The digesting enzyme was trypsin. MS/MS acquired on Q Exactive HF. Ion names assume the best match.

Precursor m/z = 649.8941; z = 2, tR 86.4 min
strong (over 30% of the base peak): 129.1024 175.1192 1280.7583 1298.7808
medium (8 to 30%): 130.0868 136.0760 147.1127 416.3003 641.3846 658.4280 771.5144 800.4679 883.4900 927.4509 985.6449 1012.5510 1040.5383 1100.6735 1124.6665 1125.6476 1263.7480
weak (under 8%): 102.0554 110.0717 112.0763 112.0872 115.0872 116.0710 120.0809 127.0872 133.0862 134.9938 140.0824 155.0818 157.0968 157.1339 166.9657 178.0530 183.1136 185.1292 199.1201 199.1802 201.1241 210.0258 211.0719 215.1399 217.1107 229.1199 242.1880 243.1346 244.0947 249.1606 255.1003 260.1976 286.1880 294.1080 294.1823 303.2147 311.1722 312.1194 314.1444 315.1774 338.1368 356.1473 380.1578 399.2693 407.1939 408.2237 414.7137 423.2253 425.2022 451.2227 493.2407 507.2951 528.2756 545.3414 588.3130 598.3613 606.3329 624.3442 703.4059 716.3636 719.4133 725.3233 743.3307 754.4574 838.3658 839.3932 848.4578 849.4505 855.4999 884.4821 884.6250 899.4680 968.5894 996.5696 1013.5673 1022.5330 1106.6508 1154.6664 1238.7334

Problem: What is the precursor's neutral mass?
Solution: The m/z less the proton mass (1.00728), all multiplied by 2, is 1297.774 Da.

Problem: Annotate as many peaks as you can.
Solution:
  175.1192 y1 +R
  303.2147 y2 +K
  416.3003 y3 +L
  545.3414 y4 +E
  658.4280 y5 +L
  771.5144 y6 +L
  985.6449 y8 +TL
  1100.6735 y9 +D
  199.1201 b1 +[+42.0106]-R
  314.1444 b2 +D
  528.2756 b4 +TL
  754.4574 b6 +LL
  883.4900 b7 +E
  996.5696 b8 +L
  1124.6665 b9 +K
  286.1880 y2-NH3
  399.2693 y3-NH3
  624.3442 b5-NH3
  1106.6508 b9-H2O
  855.4999 a7
  641.3846 precursor-NH3++
  1298.7808 precursor
  102.0554 imm. E
  112.0872 imm. R-NH3

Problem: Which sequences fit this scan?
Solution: [+42.0106]-RDTLLLELKR
How sure: 0.85

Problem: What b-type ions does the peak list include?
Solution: b1, b2, b4, b6, b7, b8 and b9.

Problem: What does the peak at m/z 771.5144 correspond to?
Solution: The peak at m/z 771.5144 belongs to y6, i.e. the last 6 residues (LLELKR), charge 1+.

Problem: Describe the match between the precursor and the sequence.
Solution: Against the calculated m/z of 649.8932, the error is +1.4 ppm.

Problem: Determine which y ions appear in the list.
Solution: y1, y2, y3, y4, y5, y6, y8 and y9.